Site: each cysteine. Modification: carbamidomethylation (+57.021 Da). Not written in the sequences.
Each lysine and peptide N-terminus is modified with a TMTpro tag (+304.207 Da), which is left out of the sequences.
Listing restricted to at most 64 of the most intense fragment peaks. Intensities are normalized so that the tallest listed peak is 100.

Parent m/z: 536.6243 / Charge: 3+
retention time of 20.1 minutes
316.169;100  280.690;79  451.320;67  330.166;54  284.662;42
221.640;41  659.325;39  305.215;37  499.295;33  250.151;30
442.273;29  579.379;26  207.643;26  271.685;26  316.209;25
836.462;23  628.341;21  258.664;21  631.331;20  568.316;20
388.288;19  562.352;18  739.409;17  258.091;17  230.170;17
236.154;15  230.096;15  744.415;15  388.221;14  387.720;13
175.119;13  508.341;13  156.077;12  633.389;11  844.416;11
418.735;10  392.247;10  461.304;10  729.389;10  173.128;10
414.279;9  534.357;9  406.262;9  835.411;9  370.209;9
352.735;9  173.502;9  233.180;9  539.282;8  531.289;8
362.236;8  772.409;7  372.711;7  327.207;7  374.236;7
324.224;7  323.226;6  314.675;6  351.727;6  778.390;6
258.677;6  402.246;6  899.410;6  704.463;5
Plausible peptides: {"HGCIPCQK": "99%"}
Molecular formula: C56[13C]14H116N16[15N]4O18S2 | Share of listed intensity explained: 40% | Bond coverage: 7 of 7 | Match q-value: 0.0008 | Protein: Ubiquitin carboxyl-terminal hydrolase CYLD (Cyld, Q66H62) | Organism: Rattus norvegicus | Measured neutral mass: 1606.851 Da
Matched peaks:
b1^2: 221.640
b2^2: 250.151
tag ion: 305.215
b3^2: 330.166
y3^2: 370.209
a1: 414.279
y4^2: 418.735
b1: 442.273
y1: 451.320
b2: 499.295
y2-NH3: 562.352
y2: 579.379
a3: 631.331
b3: 659.325
y3: 739.409
a4: 744.415
b4: 772.409
y4: 836.462

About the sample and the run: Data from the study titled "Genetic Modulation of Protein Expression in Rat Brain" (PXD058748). The material is from Rattus norvegicus. The sample: material: whole brain. The proteins had been digested by trypsin. Which instrument and fragmentation? Orbitrap Fusion and HCD.